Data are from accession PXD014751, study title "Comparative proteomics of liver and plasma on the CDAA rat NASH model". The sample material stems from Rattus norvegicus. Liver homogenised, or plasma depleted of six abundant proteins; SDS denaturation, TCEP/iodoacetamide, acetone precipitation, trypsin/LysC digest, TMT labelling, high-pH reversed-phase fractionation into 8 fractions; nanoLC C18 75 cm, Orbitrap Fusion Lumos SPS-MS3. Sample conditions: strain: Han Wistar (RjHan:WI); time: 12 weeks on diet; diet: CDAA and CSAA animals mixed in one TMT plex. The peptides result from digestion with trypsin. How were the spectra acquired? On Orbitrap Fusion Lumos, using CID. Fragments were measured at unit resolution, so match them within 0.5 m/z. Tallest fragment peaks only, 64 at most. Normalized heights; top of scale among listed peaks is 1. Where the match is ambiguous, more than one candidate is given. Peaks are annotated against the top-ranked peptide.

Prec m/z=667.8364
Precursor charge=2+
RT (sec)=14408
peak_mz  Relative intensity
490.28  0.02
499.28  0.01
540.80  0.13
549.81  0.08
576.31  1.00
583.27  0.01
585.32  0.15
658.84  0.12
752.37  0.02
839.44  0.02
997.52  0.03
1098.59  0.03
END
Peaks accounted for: 583.27 is y6, 752.37 is b4, 839.44 is b5 +S, 997.52 is b7 +SA, 1098.59 is b8 +T, 658.84 is p-H2O^2
Sequence: (+229.16)-MMFLSSATAF
Match confidence: 0.90
Next best: none
Modifications: a TMT 6/10/11-plex tag on the N-terminus | Formula: C58[13C]4H96N11[15N]O16S2 | Calculated mass: 1333.6613 Da | Precursor mass error: -2.3 ppm | Bonds covered: 4 of 9 | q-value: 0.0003 | Protein: Microsomal glutathione S-transferase 1 (Mgst1, P08011) | Protein positions: 27-36 | Neutral mass: 1333.658 Da | Termini: one end was not made by the enzyme | Residues the ladder does not order: M1-L4, S6-A7, A9-F10